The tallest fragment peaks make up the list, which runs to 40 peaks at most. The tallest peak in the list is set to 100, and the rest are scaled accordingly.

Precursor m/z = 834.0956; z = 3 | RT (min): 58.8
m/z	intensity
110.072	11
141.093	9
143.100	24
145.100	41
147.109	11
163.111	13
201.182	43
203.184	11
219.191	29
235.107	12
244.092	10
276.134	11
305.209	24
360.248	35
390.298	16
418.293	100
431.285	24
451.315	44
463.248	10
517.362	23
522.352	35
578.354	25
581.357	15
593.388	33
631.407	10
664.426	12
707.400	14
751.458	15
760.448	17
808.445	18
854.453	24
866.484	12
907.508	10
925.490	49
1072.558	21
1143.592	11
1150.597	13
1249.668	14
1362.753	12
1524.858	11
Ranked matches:
* [iTRAQ8plex]-LYGSEAFATDFQDSAAAK[iTRAQ8plex] (99%)
Molecular formula: C98[13C]14H170N26[15N]2O36
Backbone bonds with an ion: 12 of 17
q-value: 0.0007
Residues whose order the peaks leave open: G3-E5, T9-Q12
Peak annotations: 451.315 y1+, 522.352 y2+, 593.388 y3+, 664.426 y4+, 751.458 y5+, 866.484 y6+, 418.293 b1+, 581.357 b2+, 854.453 b5+, 925.490 b6+, 1072.558 b7+, 1143.592 b8+, 707.400 b4-H2O+, 390.298 a1+, 244.092 int(QD), 276.134 int(FQ), 305.209 intact tag

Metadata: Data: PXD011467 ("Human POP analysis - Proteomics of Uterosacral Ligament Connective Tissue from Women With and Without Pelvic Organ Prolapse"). The sample is from Homo sapiens. Proteins were proteolysed with trypsin. The instrument in this experiment was Q Exactive.